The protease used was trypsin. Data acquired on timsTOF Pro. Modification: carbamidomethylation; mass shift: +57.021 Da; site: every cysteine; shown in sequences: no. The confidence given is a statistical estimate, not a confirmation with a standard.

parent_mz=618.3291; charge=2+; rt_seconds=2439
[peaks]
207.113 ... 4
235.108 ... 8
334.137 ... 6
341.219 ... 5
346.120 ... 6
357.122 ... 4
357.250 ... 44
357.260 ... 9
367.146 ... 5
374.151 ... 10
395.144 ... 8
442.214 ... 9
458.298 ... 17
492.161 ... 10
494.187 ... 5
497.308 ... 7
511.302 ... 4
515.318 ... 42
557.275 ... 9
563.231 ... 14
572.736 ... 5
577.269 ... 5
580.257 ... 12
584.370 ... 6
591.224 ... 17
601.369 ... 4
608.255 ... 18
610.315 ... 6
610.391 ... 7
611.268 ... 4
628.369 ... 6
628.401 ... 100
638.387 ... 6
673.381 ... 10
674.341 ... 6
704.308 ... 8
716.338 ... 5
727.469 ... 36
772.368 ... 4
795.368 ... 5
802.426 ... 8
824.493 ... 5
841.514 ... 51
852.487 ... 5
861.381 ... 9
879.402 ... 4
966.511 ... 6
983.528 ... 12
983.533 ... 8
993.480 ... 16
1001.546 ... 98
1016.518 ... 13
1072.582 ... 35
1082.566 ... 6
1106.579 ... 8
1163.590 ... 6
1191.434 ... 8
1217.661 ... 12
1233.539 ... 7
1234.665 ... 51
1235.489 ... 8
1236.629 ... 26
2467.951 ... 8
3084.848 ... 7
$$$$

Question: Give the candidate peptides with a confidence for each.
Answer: {"YACNVLGTPIK": "99%"}

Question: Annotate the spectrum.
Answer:
ion	m/z
a(2)	207.113
b(2)	235.108
internal-ACN	346.120
y(3)	357.250
a(3)	367.146
internal-CNV	374.151
y(4)	458.298
y(5)-18	497.308
y(5)	515.318
a(5)	580.257
b(5)-17	591.224
b(5)	608.255
y(6)-18	610.391
y(6)	628.401
b(6)-17	704.308
y(7)	727.469
y(8)-17	824.493
y(8)	841.514
b(8)	879.402
y(9)-18	983.533
y(9)	1001.546
y(10)	1072.582

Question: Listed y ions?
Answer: y3, y4, y5, y6, y7, y8, y9 and y10.

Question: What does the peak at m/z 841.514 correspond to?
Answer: m/z 841.514 is assigned as y(8), that is, the last 8 residues (NVLGTPIK), charge 1+.

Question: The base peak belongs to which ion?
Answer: The peak at m/z 628.401 comes from y(6), that is, the last 6 residues (LGTPIK), charge 1+.